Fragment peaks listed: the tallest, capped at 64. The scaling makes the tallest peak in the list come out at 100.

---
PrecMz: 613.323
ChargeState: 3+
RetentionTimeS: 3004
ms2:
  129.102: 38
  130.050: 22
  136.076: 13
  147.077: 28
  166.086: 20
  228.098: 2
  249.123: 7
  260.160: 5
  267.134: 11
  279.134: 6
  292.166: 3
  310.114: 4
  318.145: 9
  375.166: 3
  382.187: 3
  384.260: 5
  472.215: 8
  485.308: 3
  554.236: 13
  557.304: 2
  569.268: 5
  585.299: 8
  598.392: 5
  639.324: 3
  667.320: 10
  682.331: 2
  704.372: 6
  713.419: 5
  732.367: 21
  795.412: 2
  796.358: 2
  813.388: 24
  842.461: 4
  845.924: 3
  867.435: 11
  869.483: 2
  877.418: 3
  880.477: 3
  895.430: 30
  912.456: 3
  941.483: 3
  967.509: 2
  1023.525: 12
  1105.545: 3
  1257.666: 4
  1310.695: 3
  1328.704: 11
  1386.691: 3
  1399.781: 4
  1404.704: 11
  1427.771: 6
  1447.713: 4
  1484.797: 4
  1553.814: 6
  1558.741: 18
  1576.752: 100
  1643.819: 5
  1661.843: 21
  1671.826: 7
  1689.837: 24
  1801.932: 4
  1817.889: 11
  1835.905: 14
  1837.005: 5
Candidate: KAALTIDEKGTEAVGSTF
Match confidence: 90%
Modified residues: none
Monoisotopic mass: 1836.9469 Da
Explained intensity: 15%
Bond coverage: 11 of 17
Protein: Alpha-1-antiproteinase (SERPINA1, P34955)
Residues: 357-374
Order not fixed by the main ion series: K1-L4, K9-E12
Explained peaks: [(166.086, "y1"), (1328.704, "b13"), (267.134, "y2"), (249.123, "y2-H2O"), (1553.814, "b16-H2O"), (1427.771, "b14"), (598.392, "b6"), (384.260, "b4"), (713.419, "b7"), (1257.666, "b12"), (842.461, "b8"), (1399.781, "a14"), (1484.797, "b15"), (1310.695, "b13-H2O"), (485.308, "b5")]
Likely co-fragmented peptide: EARDIFYKPFHGDIQ [z=3] - y1 147.077, y2 260.160, b4 472.215, y5 569.268, b5 585.299, b6 732.367, y7 813.388, b7 895.430, y8 941.483, b8 1023.525, b11 1404.704, b13 1576.752, b14 1689.837

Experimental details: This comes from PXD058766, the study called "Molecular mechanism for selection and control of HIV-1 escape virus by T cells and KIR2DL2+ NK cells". Species in the dataset: Homo sapiens and Human immunodeficiency virus 1. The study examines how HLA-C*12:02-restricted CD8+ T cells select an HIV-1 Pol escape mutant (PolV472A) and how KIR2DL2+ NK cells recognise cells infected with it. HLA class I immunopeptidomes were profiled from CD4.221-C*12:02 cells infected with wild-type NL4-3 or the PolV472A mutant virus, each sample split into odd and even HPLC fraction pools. Sample details: strain: CD4.221-C*12:02; material: B lymphoblastoid cells; treatment: HIV-1 NL4-3 PolV472A infection; genotype: virus Pol V472A mutant; time: 3 days post infection; extract: HLA class I peptides (W6/32 immunoprecipitation); fraction: odd fraction pool. Which protease was used? None; the peptides were measured undigested. Recorded on Q Exactive HF.